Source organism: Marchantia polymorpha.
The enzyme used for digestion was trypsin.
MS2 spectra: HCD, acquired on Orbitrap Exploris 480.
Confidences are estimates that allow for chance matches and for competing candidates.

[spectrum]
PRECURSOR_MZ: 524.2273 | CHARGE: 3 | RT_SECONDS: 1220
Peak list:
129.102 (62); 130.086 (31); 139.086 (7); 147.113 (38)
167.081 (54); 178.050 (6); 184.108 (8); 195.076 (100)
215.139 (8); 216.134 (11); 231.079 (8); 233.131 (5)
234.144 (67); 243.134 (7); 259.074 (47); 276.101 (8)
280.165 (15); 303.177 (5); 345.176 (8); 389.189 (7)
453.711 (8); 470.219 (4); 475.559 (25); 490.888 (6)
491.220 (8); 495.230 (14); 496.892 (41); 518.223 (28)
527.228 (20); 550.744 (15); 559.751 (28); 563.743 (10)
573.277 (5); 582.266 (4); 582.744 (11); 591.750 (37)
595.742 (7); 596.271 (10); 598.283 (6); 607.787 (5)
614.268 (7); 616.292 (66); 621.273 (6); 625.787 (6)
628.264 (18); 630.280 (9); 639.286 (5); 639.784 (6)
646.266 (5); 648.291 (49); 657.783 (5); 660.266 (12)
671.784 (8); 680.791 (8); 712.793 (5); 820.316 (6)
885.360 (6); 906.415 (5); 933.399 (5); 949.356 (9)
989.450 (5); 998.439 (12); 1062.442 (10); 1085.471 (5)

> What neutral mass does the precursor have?
Applying (m/z − 1.00728) × 3 yields 1569.660 Da.

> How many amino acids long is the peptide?
It has 12 residues.

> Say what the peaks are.
y1 +K = 147.113, y2 +S = 234.144, y5 +EEE = 621.273, y7 +ER = 906.415, y7++ = 453.711, y8++ +M(+15.99) = 527.228, y9++ +E = 591.750, y10++ +L = 648.291, b2 +QM(+15.99) = 276.101, b4 +LE = 518.223, b11++ = 712.793, y1-H2O = 129.102, y1-NH3 = 130.086, y2-H2O = 216.134, y3-H2O = 345.176, y8-CH4SO = 989.450, y8-CH4SO++ = 495.230, y9-CH4SO++ = 559.751, y9-H2O++ = 582.744, y10-CH4SO++ = 616.292, y10-H2O++ = 639.286, y10-NH3++ = 639.784, b2-NH3 = 259.074, b9-H2O++ = 595.742, b10-H2O++ = 660.266

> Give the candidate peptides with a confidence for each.
QM(+15.99)LEM(+15.99)EREEESK - 0.99

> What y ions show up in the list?
y1, y2, y5, y7, y8, y9 and y10.

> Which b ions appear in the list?
b2, b4 and b11.